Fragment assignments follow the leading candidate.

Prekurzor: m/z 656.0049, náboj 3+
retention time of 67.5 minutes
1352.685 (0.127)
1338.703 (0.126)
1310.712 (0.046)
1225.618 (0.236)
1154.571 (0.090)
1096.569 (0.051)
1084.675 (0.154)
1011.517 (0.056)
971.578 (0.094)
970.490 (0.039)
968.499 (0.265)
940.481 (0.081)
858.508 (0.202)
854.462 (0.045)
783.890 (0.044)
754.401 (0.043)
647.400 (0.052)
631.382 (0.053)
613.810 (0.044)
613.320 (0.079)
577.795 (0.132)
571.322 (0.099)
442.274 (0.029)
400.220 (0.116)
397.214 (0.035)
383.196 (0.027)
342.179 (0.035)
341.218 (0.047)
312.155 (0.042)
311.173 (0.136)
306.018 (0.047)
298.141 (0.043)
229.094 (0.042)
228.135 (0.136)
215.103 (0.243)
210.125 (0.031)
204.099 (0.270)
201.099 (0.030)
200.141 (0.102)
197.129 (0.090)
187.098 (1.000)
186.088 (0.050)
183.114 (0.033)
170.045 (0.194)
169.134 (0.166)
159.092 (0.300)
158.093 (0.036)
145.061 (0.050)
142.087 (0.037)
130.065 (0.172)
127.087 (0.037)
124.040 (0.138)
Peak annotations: y2 +NA 204.099, y4 +PV 400.220, b2 +DV 215.103, b5 +TVR 571.322, b7 +PW 854.462, b8 +N 968.499, b9 +W 1154.571, b9²⁺ 577.795, b10 +A 1225.618, b10²⁺ 613.320, b11 +I 1338.703, b13²⁺ +NN 783.890, y2-H2O 186.088, y4-NH3 383.196, b3-H2O 298.141, b4-H2O 397.214, a11 1310.712, internal NPV 311.173, internal INN 342.179, imm(W) 159.092
Candidate: DVTVRPWNWAINNPVNA
How sure: 99%
Modified residues: none
Chemical formula: C89H132N26O25
Mass error: +3.6 ppm
Cleavages seen: 9 of 16
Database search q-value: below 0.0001
Protein match: YCII-related domain-containing protein (BruAb1_1867, Q57B05)
Organism: Brucella abortus

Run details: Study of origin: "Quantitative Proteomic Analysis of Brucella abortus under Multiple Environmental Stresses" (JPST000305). Sampled organism(s): Brucella abortus. Sample details: strain: 104-M; material: cells. The proteins had been digested by trypsin. These spectra were measured on Q Exactive.